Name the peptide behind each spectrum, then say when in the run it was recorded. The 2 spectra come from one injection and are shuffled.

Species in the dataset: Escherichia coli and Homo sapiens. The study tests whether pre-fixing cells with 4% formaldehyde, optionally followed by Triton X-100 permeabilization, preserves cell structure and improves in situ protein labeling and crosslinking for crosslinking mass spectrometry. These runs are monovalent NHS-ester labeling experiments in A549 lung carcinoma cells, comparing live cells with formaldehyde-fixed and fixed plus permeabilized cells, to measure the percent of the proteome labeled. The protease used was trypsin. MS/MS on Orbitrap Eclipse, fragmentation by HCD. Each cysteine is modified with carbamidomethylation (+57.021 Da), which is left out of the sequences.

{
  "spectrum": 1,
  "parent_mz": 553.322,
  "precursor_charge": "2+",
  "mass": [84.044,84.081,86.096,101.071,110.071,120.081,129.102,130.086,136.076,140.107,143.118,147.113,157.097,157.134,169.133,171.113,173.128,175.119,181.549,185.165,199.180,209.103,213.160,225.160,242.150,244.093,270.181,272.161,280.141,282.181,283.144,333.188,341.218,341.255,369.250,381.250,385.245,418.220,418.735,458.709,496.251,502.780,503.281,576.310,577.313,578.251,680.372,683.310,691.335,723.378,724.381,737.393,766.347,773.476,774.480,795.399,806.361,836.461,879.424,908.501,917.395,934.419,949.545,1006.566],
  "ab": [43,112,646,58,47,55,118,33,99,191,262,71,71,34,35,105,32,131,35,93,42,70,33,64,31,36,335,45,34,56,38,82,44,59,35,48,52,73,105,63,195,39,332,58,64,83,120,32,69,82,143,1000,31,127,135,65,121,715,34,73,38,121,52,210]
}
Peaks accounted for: 86.096: immonium L/I, 129.102: a2, 136.076: immonium Y, 143.118: internal GI-28, 157.097: b2, 171.113: internal GI, 175.119: y1, 185.165: internal IV-28, 213.160: internal IV, 242.150: internal GK(+56.03), 270.181: b3, 333.188: y3, 341.218: internal VGK(+56.03), 341.255: a4, 369.250: b4, 418.735: y7^2+, 496.251: y4, 680.372: y5, 737.393: y6, 836.461: y7, 949.545: y8, 1006.566: y9
Candidates:
#1 VGIVGK(+56.03)YGTR	90%
Eluted at 69.9 min

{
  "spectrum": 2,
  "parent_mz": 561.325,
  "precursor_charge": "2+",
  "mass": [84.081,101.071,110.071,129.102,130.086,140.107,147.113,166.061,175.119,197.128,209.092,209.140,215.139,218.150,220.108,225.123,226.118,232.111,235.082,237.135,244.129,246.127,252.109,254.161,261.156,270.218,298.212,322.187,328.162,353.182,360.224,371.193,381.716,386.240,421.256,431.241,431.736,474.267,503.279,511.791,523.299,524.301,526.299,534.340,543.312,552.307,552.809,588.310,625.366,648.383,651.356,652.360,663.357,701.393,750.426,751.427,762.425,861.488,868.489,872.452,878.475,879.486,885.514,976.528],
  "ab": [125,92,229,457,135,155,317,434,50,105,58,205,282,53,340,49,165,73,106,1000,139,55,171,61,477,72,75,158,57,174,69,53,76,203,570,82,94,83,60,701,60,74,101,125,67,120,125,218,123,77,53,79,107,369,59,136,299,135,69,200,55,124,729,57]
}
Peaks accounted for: 84.081: immonium K-17, 110.071: immonium H, 129.102: y1-18, 130.086: y1-17, 147.113: y1, 209.140: a2, 237.135: b2, 244.129: y2-17, 261.156: y2, 270.218: internal K(+56.03)I-28, 298.212: internal K(+56.03)I, 322.187: internal HK(+56.03), 328.162: internal NNV, 360.224: y3, 381.716: b6^2+, 421.256: b3, 474.267: y4, 503.279: y8-17^2+, 511.791: y8^2+, 526.299: internal K(+56.03)INN, 534.340: b4, 552.809: prec-17^2+, 588.310: y5, 648.383: b5, 701.393: y6, 762.425: b6, 861.488: b7, 868.489: y7-17, 885.514: y7
Candidates:
#1 VHK(+56.03)INNVNK	90%
Eluted at 15.7 min